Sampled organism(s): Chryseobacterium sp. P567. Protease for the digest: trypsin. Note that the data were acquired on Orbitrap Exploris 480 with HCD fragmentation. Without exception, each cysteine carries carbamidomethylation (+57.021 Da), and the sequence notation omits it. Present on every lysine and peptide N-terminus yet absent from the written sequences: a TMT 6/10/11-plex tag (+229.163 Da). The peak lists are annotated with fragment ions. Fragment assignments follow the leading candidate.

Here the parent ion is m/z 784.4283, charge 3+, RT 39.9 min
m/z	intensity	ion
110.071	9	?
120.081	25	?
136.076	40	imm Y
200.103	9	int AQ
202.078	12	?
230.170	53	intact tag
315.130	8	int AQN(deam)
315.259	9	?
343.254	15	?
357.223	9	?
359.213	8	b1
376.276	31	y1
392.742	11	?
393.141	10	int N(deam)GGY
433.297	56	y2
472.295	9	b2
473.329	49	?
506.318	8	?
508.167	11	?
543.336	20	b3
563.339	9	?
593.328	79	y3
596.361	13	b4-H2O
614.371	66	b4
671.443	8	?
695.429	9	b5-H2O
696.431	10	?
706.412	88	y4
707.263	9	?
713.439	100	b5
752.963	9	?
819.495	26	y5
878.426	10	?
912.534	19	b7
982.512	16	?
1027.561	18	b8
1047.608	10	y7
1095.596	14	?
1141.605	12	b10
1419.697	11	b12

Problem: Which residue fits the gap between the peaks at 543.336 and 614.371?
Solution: The gap amounts to 71.035; the matching residue is alanine (A) at residue mass 71.037.

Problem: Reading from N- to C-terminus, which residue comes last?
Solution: It is lysine (K).

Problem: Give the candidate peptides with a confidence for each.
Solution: EIAAVAQN(deam)GGYDLILCGK (0.99)

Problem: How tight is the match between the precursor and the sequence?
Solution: Theoretical m/z = 784.4276, thus error = +1.0 ppm.

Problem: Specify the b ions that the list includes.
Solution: b1, b2, b3, b4, b5, b7, b8, b10 and b12.

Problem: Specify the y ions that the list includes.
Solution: y1, y2, y3, y4, y5 and y7.